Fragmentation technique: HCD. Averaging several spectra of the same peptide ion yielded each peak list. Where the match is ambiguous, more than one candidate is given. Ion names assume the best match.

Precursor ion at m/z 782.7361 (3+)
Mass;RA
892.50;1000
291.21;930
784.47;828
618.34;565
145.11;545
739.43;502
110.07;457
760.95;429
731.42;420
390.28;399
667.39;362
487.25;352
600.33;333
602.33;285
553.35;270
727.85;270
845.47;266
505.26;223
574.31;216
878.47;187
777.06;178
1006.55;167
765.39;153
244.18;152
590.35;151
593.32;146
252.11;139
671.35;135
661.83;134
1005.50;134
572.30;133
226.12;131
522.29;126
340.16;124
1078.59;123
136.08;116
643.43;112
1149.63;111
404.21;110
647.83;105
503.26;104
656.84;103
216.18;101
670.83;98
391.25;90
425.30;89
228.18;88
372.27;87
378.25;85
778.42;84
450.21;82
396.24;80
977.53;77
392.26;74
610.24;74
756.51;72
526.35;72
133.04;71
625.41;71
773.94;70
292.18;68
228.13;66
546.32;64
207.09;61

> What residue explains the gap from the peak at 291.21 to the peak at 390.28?
Subtraction gives 99.07, which matches the residue mass of valine (V) (99.07).

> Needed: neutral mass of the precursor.
The neutral mass is 2345.186 Da, from (m/z − 1.00728) × 3.

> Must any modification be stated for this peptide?
Yes, it carries an iTRAQ 4-plex tag on the N-terminus, carbamidomethylation on C2, carbamidomethylation on C7 and an iTRAQ 4-plex tag on K17.

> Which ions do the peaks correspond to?
291.21 y1+ | 390.28 y2+ | 553.35 y3+ | 667.39 y4+ | 892.50 y6+ | 1006.55 y7+ | 572.30 y8++ | 671.35 y10++ | 244.18 b1+ | 404.21 b2+ | 505.26 b3+ | 618.34 b4+ | 731.42 b5+ | 845.47 b6+ | 1005.50 b7+ | 670.83 b10++ | 727.85 b11++ | 372.27 y2-H2O+ | 778.42 y5-NH3+ | 487.25 b3-H2O+ | 600.33 b4-H2O+ | 661.83 b10-H2O++ | 216.18 a1+ | 590.35 a4+ | 777.06 prec-NH3+++ | 226.12 int. PQ | 228.13 int. IN | 252.11 int. HN | 340.16 int. NPQ | 450.21 int. PTHN | 110.07 immonium H | 133.04 immonium C(cam) | 136.08 immonium Y | 145.11 whole tag

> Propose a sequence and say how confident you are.
[iTRAQ4plex]-VC[Carbamidomethyl]TLINC[Carbamidomethyl]PTHNPQNYVK[iTRAQ4plex], very high, 99%

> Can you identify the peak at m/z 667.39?
At m/z 667.39: y4+, corresponding to the last 4 residues (NYVK), charge 1+.